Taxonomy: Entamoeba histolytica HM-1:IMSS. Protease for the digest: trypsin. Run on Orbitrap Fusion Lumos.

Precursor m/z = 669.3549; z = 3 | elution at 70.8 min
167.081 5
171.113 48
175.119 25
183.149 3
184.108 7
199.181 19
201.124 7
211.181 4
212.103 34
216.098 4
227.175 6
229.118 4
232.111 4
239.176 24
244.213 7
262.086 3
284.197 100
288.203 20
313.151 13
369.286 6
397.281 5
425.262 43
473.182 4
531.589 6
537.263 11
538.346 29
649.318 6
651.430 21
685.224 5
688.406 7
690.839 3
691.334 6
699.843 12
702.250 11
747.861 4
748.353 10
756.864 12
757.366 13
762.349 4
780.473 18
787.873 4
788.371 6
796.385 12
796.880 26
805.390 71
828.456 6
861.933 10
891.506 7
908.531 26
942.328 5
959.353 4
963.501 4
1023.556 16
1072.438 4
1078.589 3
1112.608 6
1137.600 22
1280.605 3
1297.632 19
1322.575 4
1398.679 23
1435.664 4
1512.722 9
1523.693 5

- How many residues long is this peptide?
  17 amino acid residues.

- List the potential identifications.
  #1 GLLLPNTC[Carbamidomethyl]NDQELLHLR, 99%

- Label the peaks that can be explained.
  b2+ (171.113), y1+ (175.119), internal PN-CO (184.108), internal LL-CO (199.181), internal PN (212.103), internal NT (216.098), internal LL (227.175), internal TC[Carbamidomethyl] (262.086), b3+ (284.197), y2+ (288.203), internal PNT (313.151), a4+ (369.286), b4+ (397.281), y3+ (425.262), internal PNTC[Carbamidomethyl] (473.182), y4+ (538.346), y10++ (649.318), y5+ (651.430), y11-H2O++ (690.839), y11-NH3++ (691.334), y11++ (699.843), internal PNTC[Carbamidomethyl]ND (702.250), y12-H2O++ (747.861), y12-NH3++ (748.353), y12++ (756.864), y12++ M+1 (757.366), y6+ (780.473), y13-H2O++ (796.385), y13-NH3++ (796.880), y13++ (805.390), y14++ (861.933), y7-NH3+ (891.506), y7+ (908.531), y8+ (1023.556), y9+ (1137.600), y10-NH3+ (1280.605), y10+ (1297.632), y11+ (1398.679), y12+ (1512.722)

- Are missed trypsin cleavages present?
  No.

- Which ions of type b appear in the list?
  b2, b3 and b4.

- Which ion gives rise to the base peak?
  The ion b3+ gives the peak at m/z 284.197; it corresponds to the first 3 residues (GLL), charge 1+.

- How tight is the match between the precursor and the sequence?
  Against the calculated m/z of 669.3544, the error is +0.7 ppm.